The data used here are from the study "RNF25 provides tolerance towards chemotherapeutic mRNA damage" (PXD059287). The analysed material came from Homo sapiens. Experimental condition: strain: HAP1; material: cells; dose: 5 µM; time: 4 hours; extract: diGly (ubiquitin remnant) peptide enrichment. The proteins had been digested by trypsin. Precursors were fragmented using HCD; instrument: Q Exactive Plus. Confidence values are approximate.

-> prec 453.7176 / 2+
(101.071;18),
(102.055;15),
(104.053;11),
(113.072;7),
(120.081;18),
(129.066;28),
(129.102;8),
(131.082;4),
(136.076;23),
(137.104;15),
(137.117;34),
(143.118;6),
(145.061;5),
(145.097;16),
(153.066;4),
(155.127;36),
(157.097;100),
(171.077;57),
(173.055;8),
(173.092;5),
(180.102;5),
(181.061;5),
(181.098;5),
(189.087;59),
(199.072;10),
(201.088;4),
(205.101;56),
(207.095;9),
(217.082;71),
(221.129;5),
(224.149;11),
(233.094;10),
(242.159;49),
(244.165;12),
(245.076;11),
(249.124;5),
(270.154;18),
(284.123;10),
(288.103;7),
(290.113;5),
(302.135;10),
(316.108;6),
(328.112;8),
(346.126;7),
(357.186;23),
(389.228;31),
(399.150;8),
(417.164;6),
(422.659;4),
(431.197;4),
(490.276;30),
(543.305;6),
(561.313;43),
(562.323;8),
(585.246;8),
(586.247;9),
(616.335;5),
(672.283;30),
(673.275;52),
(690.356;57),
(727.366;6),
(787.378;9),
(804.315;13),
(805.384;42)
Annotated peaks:
y(1) +K(+8) 155.127
y(2) +S 242.159
y(3) +F 389.228
y(4) +T 490.276
y(5) +A 561.313
y(6) +E 690.356
y(7) +D 805.384
b(2) +TD 217.082
b(3) +E 346.126
b(4) +A 417.164
y(1)-H2O 137.117
y(2)-H2O 224.149
y(5)-H2O 543.305
y(7)-H2O 787.378
b(2)-H2O 199.072
b(3)-H2O 328.112
b(4)-H2O 399.150
a(2) 189.087
internal AT-CO 145.097
internal AT 173.092
internal EA 201.088
internal TF-CO 221.129
internal DE 245.076
internal TF 249.124
internal EAT-H2O 284.123
internal EAT 302.135
immonium E 102.055
immonium F 120.081
Possible sequences:
1) TDEATFSK(+8), 99%
PTMs: a heavy SILAC label on K8
Precursor error: -1.7 ppm
Share of listed intensity explained: 51%
Protein: Acylglycerol kinase, mitochondrial (AGK, Q53H12)
Location: 139-146
Organism: Homo sapiens
Precursor neutral mass: 905.421 Da
Order not fixed by the main ion series: none